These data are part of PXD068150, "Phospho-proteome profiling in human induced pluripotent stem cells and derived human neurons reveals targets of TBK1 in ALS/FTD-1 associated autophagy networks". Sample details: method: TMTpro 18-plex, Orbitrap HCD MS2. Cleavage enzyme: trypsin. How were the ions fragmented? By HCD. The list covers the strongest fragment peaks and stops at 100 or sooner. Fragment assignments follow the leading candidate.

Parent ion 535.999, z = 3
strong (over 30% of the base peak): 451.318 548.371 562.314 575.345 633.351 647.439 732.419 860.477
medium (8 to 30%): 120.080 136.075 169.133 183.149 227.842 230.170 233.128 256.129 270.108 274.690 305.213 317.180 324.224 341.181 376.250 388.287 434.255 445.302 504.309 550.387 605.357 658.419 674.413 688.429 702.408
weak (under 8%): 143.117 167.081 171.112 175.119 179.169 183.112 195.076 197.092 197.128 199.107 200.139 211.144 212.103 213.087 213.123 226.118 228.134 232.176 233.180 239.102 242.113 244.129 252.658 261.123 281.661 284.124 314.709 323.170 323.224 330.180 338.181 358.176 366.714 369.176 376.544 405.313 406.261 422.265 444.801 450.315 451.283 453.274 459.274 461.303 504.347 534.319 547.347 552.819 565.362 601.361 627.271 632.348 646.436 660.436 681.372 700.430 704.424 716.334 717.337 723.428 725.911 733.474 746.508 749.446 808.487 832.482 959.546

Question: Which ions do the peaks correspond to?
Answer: 305.213 cleaved tag | 324.224 y3^2 | 406.261 a1 | 434.255 b1 | 451.318 y1 | 534.319 a2 | 550.387 y2 | 562.314 b2 | 605.357 a3 | 633.351 b3 | 647.439 y3 | 704.424 a4 | 732.419 b4 | 746.508 y4 | 832.482 a5 | 860.477 b5 | 959.546 b6

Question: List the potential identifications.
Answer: [+304.2071]-EQAVQVPVK[+304.2071]
Probability correct: 0.99

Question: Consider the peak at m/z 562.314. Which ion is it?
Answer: Peak m/z 562.314 -> b2: the first 2 residues (EQ), charge 1+.